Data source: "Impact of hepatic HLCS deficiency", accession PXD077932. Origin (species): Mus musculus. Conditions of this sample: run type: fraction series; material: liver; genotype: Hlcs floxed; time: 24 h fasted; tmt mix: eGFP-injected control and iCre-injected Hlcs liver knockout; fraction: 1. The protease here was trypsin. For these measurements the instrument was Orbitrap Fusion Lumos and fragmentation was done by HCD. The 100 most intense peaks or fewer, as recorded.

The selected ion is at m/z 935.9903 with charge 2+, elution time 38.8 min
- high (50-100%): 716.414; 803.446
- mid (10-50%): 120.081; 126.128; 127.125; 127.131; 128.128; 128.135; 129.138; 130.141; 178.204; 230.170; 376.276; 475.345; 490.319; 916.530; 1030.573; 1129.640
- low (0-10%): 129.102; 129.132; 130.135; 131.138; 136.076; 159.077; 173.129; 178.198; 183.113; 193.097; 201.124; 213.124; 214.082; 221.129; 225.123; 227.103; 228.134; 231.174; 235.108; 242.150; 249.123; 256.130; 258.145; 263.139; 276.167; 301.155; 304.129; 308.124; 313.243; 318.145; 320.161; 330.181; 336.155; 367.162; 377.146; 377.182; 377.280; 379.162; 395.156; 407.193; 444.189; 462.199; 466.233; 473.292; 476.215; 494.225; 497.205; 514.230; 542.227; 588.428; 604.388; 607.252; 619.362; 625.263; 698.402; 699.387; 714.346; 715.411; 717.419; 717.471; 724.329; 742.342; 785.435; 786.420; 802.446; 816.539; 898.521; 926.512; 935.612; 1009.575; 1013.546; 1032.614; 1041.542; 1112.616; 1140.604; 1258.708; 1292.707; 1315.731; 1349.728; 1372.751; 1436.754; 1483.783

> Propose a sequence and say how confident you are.
VTFSSGYVNLSPENK[TMT6plex]
Estimated probability: 99%

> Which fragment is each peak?
imm F 120.081
reporter ion 126.128
reporter ion 127.125
reporter ion 127.131
reporter ion 128.128
reporter ion 128.135
reporter ion 129.132
reporter ion 129.138
reporter ion 130.135
reporter ion 130.141
reporter ion 131.138
imm Y 136.076
a2 173.129
b2-18 183.113
b2 201.124
int TF-28 221.129
int PE 227.103
int NL 228.134
intact tag 230.170
intact tag isotope 231.174
int FS 235.108
int TF 249.123
int YV 263.139
int SGY 308.124
int TFS-18 318.145
int GYV 320.161
b3-18 330.181
int TFS 336.155
y1 376.276
int YVN 377.182
y1 isotope 377.280
int FSSG 379.162
int SSGY 395.156
int SGYV 407.193
y2-17 473.292
y2 490.319
y3 619.362
y4-18 698.402
y4-17 699.387
a7 714.346
y4 716.414
y4 isotope 717.419
b7-18 724.329
b7 742.342
y5-18 785.435
y5-17 786.420
y5 803.446
y6-18 898.521
y6 916.530
y7-17 1013.546
y7 1030.573
y8-17 1112.616
y8 1129.640
y9 1292.707
y10 1349.728
y11 1436.754

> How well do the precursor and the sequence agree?
Expected m/z 935.9910; deviation -0.8 ppm.